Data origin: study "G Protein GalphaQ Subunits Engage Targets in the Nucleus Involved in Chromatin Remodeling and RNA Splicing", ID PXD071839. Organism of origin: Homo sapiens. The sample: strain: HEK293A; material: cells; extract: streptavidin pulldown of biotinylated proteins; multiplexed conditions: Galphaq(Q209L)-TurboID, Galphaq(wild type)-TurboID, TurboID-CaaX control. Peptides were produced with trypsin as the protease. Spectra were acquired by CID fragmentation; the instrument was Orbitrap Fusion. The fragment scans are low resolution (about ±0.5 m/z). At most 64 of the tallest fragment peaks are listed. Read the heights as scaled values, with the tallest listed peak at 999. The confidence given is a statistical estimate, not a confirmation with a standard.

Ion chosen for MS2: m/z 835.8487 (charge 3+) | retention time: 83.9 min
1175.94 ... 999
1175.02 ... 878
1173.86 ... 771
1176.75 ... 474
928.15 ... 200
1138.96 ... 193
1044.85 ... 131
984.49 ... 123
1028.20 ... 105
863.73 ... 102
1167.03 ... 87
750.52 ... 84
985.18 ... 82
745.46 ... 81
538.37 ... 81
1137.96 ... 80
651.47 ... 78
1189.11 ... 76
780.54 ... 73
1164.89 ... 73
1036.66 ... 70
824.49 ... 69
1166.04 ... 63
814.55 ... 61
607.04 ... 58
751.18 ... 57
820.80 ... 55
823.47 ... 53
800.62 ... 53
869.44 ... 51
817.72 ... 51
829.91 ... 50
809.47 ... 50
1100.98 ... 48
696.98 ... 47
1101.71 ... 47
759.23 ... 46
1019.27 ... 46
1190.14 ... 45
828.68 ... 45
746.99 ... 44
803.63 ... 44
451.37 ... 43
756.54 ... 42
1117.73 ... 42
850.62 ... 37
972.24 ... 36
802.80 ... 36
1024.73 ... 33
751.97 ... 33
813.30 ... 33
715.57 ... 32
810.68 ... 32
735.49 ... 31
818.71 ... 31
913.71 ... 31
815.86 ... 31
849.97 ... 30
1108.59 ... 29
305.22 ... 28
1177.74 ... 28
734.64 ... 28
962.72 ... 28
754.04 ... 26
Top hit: (tmtpro)-IK(tmtpro)GEQEK(tmtpro)ELSK(tmtpro)
Reliability: 0.99
Modified residues: a TMTpro tag on the N-terminus, a TMTpro tag on K2, a TMTpro tag on K7 and a TMTpro tag on K11
Formula: C87[13C]28H197N19[15N]8O32
Intensity explained: 20%
Backbone bonds with an ion: 9 of 10
Species: Homo sapiens
Order not shown by the fragments: G3-E4
Fragment annotation: 928.15 b8++ | 1044.85 y10++ | 984.49 b9++ | 1028.20 b10++ | 863.73 b7++ | 538.37 y2 | 651.47 y3 | 780.54 y4 | 1164.89 b5 | 1036.66 b4 | 1166.04 b5 isotope | 607.04 y5++ | 828.68 y9++ | 451.37 y1 | 850.62 b2 | 735.49 y7++